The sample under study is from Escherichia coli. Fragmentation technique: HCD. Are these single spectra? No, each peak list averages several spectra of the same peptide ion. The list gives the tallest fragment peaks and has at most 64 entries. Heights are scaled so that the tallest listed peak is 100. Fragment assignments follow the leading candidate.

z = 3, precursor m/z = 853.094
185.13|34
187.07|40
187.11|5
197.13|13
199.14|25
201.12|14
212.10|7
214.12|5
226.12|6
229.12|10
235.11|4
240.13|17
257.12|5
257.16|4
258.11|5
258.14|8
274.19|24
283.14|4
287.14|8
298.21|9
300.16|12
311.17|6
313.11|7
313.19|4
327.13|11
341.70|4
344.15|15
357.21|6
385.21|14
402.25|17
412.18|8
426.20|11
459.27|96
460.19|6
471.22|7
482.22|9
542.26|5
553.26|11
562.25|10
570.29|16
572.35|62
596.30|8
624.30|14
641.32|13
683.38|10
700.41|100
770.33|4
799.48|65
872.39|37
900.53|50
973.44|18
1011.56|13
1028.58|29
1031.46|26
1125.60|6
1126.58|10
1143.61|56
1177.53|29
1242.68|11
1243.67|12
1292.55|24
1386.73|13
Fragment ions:
274.19 y2
402.25 y3
459.27 y4
572.35 y5
700.41 y6
799.48 y7
900.53 y8
1028.58 y9
1143.61 y10
1242.68 y11
1386.73 y13
187.07 b2
385.21 b4
570.29 b6
641.32 b7
257.16 y2-NH3
683.38 y6-NH3
1011.56 y9-NH3
1125.60 y10-H2O
1126.58 y10-NH3
482.22 b5-NH3
553.26 b6-NH3
624.30 b7-NH3
258.14 a3
357.21 a4
187.11 SV internal
199.14 VV internal
201.12 TV internal
214.12 VN internal
229.12 EV internal
257.12 NAA internal
313.19 VVN internal
460.19 C[+71.0371]AVD internal
1243.67 y11 M+1
Proposed peptide: GEVVNAAC[+71.0371]AVDAGSVDQTVQLGQVR
Confidence: very high
Lower-ranked matches: nothing close
Mods: propionamide on C8
Molecular formula: C105H177N33O39S
Monoisotopic mass: 2556.2602 Da
Cleavages seen: 15 of 24
Protein: Type-1 fimbrial protein, A chain (fimA, P04128)
Protein positions: 37-61